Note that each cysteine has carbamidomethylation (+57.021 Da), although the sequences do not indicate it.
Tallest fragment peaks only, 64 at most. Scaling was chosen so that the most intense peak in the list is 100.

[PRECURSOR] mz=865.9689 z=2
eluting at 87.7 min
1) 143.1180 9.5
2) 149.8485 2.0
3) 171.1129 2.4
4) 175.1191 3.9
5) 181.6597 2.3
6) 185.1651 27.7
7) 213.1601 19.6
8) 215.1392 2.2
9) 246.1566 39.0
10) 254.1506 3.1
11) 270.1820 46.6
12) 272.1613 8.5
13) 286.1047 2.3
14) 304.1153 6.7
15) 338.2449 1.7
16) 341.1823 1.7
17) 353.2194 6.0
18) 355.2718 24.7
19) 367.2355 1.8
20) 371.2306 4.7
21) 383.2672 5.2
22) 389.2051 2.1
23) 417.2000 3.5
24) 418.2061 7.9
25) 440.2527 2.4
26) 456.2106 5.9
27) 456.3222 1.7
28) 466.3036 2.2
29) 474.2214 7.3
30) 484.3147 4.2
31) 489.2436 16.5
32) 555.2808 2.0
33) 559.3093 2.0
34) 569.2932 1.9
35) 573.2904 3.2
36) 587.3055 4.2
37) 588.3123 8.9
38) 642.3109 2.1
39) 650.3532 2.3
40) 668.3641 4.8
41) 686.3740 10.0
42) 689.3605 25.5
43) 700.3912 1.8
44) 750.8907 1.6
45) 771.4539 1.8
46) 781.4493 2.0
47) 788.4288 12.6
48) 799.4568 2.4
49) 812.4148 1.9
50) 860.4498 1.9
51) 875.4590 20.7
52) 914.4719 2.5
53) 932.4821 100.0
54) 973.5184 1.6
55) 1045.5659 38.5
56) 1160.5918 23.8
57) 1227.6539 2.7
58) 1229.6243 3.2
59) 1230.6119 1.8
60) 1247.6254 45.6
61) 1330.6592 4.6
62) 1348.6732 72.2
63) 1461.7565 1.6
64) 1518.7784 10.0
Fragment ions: y1 +R 175.1191; y2 +A 246.1566; y4 +GD 418.2061; y5 +A 489.2436; y6 +V 588.3123; y7 +T 689.3605; y8 +V 788.4288; y9 +S 875.4590; y10 +G 932.4821; y11 +I 1045.5659; y12 +D 1160.5918; y13 +S 1247.6254; y14 +T 1348.6732; y15 +I 1461.7565; y16 +G 1518.7784; b2 +LV 213.1601; b3 +G 270.1820; b4 +I 383.2672; b5 +T 484.3147; b7 +SD 686.3740; b8 +I 799.4568; y10-H2O 914.4719; y13-H2O 1229.6243; y14-H2O 1330.6592; y16-H2O^2+ 750.8907; b5-H2O 466.3036; b7-H2O 668.3641; b8-H2O 781.4493; a2 185.1651; a4 355.2718; a5 456.3222; GI-CO internal 143.1180; GI internal 171.1129; IT internal 215.1392; GIT-H2O internal 254.1506; GIT internal 272.1613; TSD-H2O internal 286.1047; TSD internal 304.1153; VGIT internal 371.2306; ITSD internal 417.2000
Sequences that fit:
- LVGITSDIGSVTVAGDAR (prob. 0.99)
PTMs: none | Molecular formula: C73H127N21O27 | Calculated monoisotopic mass: 1729.9210 Da | From protein: Putative lipoprotein LpqE (lpqE, P9WK63) | Taxon: Mycobacterium tuberculosis | Neutral mass: 1729.923 Da

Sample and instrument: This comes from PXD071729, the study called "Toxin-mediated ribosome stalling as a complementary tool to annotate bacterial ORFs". The sample derives from Mycobacterium tuberculosis H37Rv. For digestion, trypsin was used. Mass spectrometer used: Orbitrap Eclipse.